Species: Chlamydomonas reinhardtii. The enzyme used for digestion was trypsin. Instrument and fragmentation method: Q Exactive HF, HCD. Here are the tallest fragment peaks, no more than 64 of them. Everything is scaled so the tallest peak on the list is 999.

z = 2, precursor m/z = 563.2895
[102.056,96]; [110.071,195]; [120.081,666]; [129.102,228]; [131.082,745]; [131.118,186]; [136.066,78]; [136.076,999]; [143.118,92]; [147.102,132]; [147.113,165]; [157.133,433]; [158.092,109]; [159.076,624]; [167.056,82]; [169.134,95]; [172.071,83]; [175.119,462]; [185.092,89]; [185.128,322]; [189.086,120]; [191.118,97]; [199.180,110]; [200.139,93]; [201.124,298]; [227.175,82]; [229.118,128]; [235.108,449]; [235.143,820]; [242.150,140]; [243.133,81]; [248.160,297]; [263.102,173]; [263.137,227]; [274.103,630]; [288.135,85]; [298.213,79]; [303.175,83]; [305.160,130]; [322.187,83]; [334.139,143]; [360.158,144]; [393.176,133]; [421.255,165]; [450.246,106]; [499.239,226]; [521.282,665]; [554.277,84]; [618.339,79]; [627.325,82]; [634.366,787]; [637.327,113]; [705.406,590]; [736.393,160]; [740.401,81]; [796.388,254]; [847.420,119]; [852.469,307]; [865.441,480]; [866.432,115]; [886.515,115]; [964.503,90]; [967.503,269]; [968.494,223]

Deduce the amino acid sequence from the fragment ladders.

For the precursor at m/z 563.2895 in charge state 2+, the neutral mass is 1124.564 Da.

y series (read from the C-terminus; start 19.018, water plus a proton):
y1 175.119: +156.101 = R
y2 322.187: +147.068 = F
y3 450.246: +128.059 = Q
y4 521.282: +71.036 = A
y5 634.366: +113.084 = L/I
y6 705.406: +71.040 = A
y7 852.469: +147.063 = F
y8 967.503: +115.034 = D
From the last y ion to the intact peptide (MH+): 158.07 = a gap (could be A + S, or G + T, in either order)

b series, read from the N-terminus, starting from a proton (1.007):
b2 159.076: +158.069 = a gap (could be A + S, or G + T, in either order)
b3 274.103: +115.027 = D

From these steps alone: {158.069}DFALAQFR. L is written for L/I.

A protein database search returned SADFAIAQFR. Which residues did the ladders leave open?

- SA: calculated 158.069, observed 158.069
The whole peptide comes to 1124.561 Da, against 1124.564 measured.

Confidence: 0.99
Identified fragments: 175.119 y1, 322.187 y2, 450.246 y3, 521.282 y4, 634.366 y5, 705.406 y6, 852.469 y7, 967.503 y8, 159.076 b2, 274.103 b3, 158.092 y1-NH3, 305.160 y2-NH3, 131.082 a2, 554.277 precursor-H2O 2+, 157.133 internal AI-CO, 185.128 internal AI, 235.108 internal DF-CO, 263.102 internal DF, 334.139 internal ADF, 120.081 immonium F